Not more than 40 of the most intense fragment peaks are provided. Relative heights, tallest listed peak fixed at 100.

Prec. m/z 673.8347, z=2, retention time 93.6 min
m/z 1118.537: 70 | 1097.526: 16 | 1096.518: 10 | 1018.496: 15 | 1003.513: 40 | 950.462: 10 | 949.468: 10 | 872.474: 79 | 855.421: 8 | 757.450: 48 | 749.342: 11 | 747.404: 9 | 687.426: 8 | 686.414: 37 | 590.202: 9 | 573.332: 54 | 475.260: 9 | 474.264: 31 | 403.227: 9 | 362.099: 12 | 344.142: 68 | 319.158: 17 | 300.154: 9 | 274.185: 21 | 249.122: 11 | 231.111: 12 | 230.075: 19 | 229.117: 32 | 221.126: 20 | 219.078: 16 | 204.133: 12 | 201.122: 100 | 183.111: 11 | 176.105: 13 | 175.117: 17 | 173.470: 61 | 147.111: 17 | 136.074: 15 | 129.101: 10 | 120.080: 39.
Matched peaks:
175.12 → y1
201.12 → a2
229.12 → b2
274.19 → y2
300.15 → int(DAI)
344.14 → b3
362.10 → int(DMD)
403.23 → y3
474.26 → y4
573.33 → y5
590.20 → b5
686.41 → y6
757.45 → y7
872.47 → y8
1003.51 → y9
1118.54 → y10
Rank 1: N[Deamidated]LDMDAIVAEVR 98%
Modified residues: deamidation on N1 | Molecular formula: C56H95N15O21S | Error: +0.1 ppm | Matched intensity: 63% | Bond coverage: 10 of 11 | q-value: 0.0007 | Residues whose order the peaks leave open: N1-L2

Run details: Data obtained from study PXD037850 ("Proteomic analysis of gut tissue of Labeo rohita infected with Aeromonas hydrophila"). The sample is from Labeo rohita. Recorded for this sample: material: intestine tissue; treatment: vehicle (PBS injection); time: 48 hours post infection. The proteins were cleaved with trypsin. The mass spectrometer used was Orbitrap Fusion, with HCD as the fragmentation method.